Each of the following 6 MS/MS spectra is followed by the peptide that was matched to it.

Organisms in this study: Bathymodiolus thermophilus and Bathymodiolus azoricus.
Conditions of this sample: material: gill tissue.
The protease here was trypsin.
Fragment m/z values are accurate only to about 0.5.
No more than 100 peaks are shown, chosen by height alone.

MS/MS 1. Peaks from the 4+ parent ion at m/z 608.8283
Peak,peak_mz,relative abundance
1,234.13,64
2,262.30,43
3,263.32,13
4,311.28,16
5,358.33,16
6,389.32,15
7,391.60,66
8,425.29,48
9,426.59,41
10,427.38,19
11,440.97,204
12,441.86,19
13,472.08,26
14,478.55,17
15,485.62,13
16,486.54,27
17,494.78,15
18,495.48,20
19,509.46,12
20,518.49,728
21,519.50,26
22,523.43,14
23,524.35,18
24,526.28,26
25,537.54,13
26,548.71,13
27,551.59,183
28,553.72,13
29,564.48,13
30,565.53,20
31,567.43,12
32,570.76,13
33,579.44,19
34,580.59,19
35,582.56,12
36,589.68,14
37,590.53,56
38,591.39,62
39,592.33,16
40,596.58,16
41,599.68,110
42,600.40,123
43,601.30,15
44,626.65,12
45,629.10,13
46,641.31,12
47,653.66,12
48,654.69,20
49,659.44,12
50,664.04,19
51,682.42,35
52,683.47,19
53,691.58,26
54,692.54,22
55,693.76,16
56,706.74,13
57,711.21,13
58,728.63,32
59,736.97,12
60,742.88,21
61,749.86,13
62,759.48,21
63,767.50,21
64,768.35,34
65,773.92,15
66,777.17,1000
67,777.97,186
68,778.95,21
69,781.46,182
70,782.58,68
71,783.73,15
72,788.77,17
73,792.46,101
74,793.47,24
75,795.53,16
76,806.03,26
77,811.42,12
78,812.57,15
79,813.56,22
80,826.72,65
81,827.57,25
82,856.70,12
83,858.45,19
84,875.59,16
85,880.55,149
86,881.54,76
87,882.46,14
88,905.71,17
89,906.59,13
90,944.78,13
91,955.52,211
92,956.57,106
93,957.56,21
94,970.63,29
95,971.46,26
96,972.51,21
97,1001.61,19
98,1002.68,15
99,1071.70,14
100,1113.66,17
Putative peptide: DKDIPLVVPEVNPHAIAGYTQR, probability 95%
Molecular formula: C109H174N30O33
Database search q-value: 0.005
Order not shown by the fragments: D1-I4, P5-L6, E10-R22
Labelled peaks: 777.17 y14^2, 518.49 y14^3, 440.97 b8^2, 551.59 y15^3, 781.46 b7, 880.55 b8, 881.54 b8+i, 782.58 b7+i, 826.72 y15^2, 682.42 b6, 728.63 y13^2, 472.08 b4, 683.47 b6+i

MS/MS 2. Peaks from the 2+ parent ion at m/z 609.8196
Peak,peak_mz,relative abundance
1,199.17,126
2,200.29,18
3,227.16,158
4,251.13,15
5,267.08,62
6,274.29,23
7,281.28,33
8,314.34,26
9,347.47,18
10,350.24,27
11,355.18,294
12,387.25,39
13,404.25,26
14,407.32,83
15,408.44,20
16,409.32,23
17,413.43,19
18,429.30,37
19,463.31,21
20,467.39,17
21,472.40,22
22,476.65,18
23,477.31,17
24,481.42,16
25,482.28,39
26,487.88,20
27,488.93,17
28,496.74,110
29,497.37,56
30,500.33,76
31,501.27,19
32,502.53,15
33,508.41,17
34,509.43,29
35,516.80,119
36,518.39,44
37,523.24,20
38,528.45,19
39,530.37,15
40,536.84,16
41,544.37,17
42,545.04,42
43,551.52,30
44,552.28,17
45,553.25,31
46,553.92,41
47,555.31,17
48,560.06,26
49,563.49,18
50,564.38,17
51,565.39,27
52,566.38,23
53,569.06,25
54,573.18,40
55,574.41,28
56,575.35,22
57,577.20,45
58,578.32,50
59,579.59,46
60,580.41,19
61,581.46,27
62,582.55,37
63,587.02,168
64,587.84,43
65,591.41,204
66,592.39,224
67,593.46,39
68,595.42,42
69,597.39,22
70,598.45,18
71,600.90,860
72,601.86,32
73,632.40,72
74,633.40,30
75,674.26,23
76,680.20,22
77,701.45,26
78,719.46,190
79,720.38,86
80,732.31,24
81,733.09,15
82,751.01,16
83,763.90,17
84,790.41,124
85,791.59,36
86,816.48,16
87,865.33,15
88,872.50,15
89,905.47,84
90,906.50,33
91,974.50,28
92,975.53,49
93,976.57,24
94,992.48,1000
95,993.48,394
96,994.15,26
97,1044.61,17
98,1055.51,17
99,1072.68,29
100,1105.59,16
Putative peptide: IISDASNNGSIK, probability 99%
Molecular formula: C50H87N15O20
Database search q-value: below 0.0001
Order not shown by the fragments: G9-I11
Labelled peaks: 992.48 y10, 600.90 prec-H2O^2, 993.48 y10+i, 719.46 y7, 227.16 b2, 199.17 a2, 790.41 y8, 496.74 y10^2, 720.38 y7+i, 905.47 y9, 632.40 y6, 975.53 y10-NH3, 518.39 y5, 482.28 b5-H2O, 429.30 b4, 791.59 y8+i, 906.50 y9+i, 633.40 y6+i, 1072.68 b11, 974.50 y10-H2O, 314.34 b3, 404.25 y4, 976.57 y10-NH3+i, 472.40 a5

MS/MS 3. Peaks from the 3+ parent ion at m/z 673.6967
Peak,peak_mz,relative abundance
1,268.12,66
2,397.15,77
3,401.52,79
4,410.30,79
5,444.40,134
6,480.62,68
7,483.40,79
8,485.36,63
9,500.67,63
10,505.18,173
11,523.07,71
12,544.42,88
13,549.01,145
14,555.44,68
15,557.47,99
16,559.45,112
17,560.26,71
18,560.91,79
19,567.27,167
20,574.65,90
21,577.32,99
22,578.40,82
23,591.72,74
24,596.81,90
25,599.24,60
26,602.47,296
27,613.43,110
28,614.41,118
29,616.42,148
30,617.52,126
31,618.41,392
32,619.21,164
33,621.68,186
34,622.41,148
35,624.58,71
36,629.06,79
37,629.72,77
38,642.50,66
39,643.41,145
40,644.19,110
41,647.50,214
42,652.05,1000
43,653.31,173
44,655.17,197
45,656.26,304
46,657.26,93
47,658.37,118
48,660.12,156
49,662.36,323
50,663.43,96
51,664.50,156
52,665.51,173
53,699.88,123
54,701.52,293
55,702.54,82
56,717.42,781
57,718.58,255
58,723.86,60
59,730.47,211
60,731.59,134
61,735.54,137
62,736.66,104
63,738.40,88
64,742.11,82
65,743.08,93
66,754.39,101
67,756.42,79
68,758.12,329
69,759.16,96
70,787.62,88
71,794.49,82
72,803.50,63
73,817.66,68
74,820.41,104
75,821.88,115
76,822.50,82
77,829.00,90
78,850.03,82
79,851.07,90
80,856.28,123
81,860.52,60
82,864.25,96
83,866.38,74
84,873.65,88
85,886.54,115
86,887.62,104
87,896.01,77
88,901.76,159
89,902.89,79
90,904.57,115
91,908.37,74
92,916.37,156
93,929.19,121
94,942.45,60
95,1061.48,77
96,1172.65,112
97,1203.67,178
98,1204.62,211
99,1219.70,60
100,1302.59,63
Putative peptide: VAGSVVANAFTDAVVIDATAK, probability 90%
Molecular formula: C89H147N23O30
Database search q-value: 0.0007
Order not shown by the fragments: V1-V5, V6-D12, D17-A18, A20-K21
Labelled peaks: 652.05 b14^2, 717.42 y7, 618.41 y6, 758.12 b16^2, 602.47 b13^2, 701.52 b15^2, 1203.67 b13, 505.18 y5, 619.21 y6+i, 901.76 b19^2, 444.40 y9^2, 851.07 b18^2, 485.36 a6, 803.50 y16^2, 1302.59 b14

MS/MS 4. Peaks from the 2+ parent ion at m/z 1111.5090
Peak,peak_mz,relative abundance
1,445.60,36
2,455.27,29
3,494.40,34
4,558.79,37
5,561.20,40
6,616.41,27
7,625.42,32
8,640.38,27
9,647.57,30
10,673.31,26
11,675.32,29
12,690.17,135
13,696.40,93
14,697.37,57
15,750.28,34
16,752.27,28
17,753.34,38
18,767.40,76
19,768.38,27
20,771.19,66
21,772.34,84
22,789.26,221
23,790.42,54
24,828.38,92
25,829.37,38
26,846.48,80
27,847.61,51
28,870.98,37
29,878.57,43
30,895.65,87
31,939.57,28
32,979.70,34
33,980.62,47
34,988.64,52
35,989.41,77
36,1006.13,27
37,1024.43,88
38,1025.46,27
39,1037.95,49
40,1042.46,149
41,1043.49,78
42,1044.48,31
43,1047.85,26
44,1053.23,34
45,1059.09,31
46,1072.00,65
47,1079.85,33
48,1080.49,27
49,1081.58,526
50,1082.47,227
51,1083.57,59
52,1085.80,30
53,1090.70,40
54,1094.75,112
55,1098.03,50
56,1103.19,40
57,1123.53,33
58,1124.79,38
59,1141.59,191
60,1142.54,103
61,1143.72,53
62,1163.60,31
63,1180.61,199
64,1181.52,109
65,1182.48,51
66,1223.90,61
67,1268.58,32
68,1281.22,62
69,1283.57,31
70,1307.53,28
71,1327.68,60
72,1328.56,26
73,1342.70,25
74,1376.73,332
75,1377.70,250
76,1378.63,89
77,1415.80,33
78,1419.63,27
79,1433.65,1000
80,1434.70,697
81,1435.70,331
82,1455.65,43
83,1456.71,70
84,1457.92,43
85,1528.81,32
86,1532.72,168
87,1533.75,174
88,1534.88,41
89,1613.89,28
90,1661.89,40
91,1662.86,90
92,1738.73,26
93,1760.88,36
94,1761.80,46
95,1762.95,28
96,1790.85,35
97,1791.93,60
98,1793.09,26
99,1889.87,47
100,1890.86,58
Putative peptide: DMGQEEVGPVVGEQASFEWK, probability 99%
Molecular formula: C97H144N24O34S
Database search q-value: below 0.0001
Order not shown by the fragments: D1-Q4, P9-V10, W19-K20
Labelled peaks: 1433.65 y13, 1434.70 y13+i, 1081.58 y9, 1376.73 y12, 1377.70 y12+i, 1082.47 y9+i, 789.26 b7, 1180.61 y10, 1141.59 b11, 1533.75 y14+i, 1532.72 y14, 1042.46 b10, 690.17 b6, 1142.54 b11+i, 696.40 y5, 828.38 b8-H2O, 1024.43 y8, 895.65 y7, 772.34 b7-NH3, 846.48 b8, 1043.49 b10+i, 767.40 y6, 771.19 b7-H2O, 1327.68 b13, 1890.86 b18+i, 790.42 b7+i, 847.61 b8+i, 1889.87 b18, 1761.80 b17+i, 1455.65 b14, 561.20 b5, 1661.89 y15, 1760.88 b17, 1790.85 y16, 1123.53 b11-H2O, 1415.80 y13-H2O, 1163.60 y10-NH3, 1613.89 b16, 768.38 y6+i, 673.31 b6-NH3, 1328.56 b13+i

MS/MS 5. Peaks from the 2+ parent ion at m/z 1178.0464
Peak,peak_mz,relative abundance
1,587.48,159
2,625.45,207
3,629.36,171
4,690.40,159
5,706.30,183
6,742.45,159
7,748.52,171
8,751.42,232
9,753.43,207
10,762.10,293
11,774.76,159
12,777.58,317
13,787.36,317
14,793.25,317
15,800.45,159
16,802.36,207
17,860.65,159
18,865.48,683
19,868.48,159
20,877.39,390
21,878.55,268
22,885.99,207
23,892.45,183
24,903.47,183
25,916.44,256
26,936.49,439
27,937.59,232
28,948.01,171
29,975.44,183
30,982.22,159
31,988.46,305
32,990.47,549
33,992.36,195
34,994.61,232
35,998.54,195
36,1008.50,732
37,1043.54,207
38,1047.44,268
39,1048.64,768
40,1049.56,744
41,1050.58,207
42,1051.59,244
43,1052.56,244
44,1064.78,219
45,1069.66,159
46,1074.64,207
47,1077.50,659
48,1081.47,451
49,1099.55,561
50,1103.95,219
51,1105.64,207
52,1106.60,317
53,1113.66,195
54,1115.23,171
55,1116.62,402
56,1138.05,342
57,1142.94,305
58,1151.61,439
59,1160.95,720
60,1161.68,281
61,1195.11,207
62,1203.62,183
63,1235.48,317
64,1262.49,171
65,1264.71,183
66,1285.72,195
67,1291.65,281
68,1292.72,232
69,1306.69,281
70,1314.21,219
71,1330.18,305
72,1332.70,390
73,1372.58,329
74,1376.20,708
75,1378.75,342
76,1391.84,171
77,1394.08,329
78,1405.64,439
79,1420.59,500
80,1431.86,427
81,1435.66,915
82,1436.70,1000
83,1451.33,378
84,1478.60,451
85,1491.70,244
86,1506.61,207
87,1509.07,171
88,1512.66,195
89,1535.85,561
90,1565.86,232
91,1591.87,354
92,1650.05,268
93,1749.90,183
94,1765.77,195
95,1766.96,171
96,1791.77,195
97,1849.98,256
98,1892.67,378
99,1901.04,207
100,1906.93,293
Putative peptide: SATGFNQDVGSWDISSLTNAER, probability 90%
Molecular formula: C99H151N29O38
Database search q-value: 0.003
Order not shown by the fragments: S1-T3, G4-Q7, D8-V9, S15-L17, T18-R22
Labelled peaks: 1436.70 y13+i, 1435.66 y13, 1048.64 y19^2, 990.47 y9, 1478.60 b14, 877.39 y8, 1378.75 y12, 1291.65 y11, 878.55 y8+i, 1047.44 b11-NH3, 1292.72 y11+i, 1105.64 y10, 1765.77 b17, 706.30 b7, 892.45 a9, 903.47 b9-NH3, 1766.96 b17+i

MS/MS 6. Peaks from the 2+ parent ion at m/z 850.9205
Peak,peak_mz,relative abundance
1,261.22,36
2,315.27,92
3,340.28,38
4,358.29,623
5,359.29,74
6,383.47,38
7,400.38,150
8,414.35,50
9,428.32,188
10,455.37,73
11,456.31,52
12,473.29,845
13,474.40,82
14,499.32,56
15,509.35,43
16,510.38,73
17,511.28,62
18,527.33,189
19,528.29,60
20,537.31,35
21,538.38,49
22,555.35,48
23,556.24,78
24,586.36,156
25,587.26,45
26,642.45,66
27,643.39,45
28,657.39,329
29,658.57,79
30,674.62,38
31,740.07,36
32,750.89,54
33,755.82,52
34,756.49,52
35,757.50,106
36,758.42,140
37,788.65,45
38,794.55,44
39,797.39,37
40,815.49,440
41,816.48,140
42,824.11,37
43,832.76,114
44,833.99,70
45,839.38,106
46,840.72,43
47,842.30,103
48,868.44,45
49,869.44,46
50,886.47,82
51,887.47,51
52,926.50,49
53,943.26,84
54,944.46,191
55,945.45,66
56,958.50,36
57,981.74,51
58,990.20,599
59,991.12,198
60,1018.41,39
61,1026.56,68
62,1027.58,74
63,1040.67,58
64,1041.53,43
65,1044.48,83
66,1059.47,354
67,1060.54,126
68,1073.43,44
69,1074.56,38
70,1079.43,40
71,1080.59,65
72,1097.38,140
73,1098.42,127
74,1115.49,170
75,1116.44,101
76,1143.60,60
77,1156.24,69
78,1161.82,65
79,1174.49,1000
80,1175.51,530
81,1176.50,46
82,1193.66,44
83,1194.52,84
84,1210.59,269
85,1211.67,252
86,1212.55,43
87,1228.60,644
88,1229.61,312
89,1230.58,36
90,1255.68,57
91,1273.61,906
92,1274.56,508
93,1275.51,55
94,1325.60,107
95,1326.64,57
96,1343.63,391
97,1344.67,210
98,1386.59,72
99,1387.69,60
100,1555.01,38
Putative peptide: ISNIVDDEGTAIDPNK, probability 99%
Molecular formula: C71H117N19O29
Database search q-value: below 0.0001
Order not shown by the fragments: N15-K16
Labelled peaks: 1174.49 y11, 1273.61 y12, 473.29 y4, 1228.60 b12, 358.29 y3, 1175.51 y11+i, 1274.56 y12+i, 815.49 y8, 1343.63 b13, 1059.47 y10, 657.39 y6, 1229.61 b12+i, 1210.59 b12-H2O, 1211.67 b12-H2O+i, 1344.67 b13+i, 944.46 y9, 527.33 b5, 428.32 b4, 1115.49 b11, 586.36 y5, 758.42 y7, 816.48 y8+i, 1060.54 y10+i, 1325.60 b13-H2O, 757.50 b7, 1116.44 b11+i, 315.27 b3, 1044.48 b10, 886.47 b8, 474.40 y4+i, 658.57 y6+i, 359.29 y3+i, 510.38 b5-NH3, 1026.56 b10-H2O, 945.45 y9+i, 642.45 b6, 528.29 b5+i, 1255.68 y12-H2O, 499.32 a5, 750.89 y14^2, 887.47 b8+i, 869.44 b8-NH3, 868.44 b8-H2O, 587.26 y5+i, 794.55 y15^2, 509.35 b5-H2O, 340.28 y3-H2O, 797.39 y8-H2O, 261.22 y2